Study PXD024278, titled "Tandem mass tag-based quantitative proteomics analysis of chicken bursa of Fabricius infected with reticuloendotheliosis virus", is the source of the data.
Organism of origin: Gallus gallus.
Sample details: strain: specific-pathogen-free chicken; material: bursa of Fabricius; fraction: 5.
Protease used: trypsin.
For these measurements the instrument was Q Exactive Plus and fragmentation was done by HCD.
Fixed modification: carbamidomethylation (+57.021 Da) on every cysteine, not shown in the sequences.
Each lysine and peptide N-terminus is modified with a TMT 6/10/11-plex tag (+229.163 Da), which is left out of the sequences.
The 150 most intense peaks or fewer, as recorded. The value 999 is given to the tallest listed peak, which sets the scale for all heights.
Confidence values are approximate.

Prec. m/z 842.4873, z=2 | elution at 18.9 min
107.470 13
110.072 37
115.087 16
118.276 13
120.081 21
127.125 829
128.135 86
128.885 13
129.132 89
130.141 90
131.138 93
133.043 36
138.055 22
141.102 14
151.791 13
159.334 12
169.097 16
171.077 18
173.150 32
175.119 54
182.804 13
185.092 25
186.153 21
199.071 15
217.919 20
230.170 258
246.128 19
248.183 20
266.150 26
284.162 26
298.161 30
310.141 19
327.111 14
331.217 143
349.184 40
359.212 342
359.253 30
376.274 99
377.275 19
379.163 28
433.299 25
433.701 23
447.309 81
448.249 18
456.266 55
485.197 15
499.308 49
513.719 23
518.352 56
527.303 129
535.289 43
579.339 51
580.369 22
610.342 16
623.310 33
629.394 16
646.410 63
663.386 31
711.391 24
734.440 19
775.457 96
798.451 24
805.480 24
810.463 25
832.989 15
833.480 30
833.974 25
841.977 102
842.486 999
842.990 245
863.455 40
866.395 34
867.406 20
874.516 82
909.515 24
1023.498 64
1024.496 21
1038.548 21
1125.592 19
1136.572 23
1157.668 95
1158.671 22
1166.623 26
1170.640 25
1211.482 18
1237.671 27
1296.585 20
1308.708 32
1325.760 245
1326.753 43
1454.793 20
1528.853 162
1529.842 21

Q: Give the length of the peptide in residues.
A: It has 12 residues.

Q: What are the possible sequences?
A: EPAPSVVEQAAK (confidence 99%)

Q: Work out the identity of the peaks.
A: parent(2+) at 842.486, tag reporter at 127.125, b1 at 359.212, cleaved tag at 230.170, parent(2+) iso1 at 842.990, y11 at 1325.760, a1 at 331.217, b3 at 527.303, y1 at 376.274, y5 at 775.457, y9 at 1157.668, tag reporter at 131.138, tag reporter at 130.141, tag reporter at 129.132, tag reporter at 128.135, y6 at 874.516, y2 at 447.309, y4 at 646.410, y3 at 518.352, b2 at 456.266, y9(2+) at 579.339, a3 at 499.308, y11 iso1 at 1326.753, b11 at 1308.708, y11(2+) at 663.386, y1-17 at 359.253, parent-18(2+) at 833.480, b10 at 1237.671, PAP internal at 266.150, PSV internal at 284.162, b9 at 1166.623, parent-18(2+) iso1 at 833.974, b6 at 810.463, PS internal at 185.092, b5 at 711.391, b7 at 909.515, y9 iso1 at 1158.671, b8 at 1038.548, y1 iso1 at 377.275, PA internal at 169.097, y4-17 at 629.394, PA-28 internal at 141.102

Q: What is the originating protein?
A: Titin (A0A8V0ZUU8), residues 426 to 437 (not unique: other genes encoding it, 10).

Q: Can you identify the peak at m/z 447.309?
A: The m/z 447.309 peak is y2, meaning the last 2 residues (AK), charge 1+.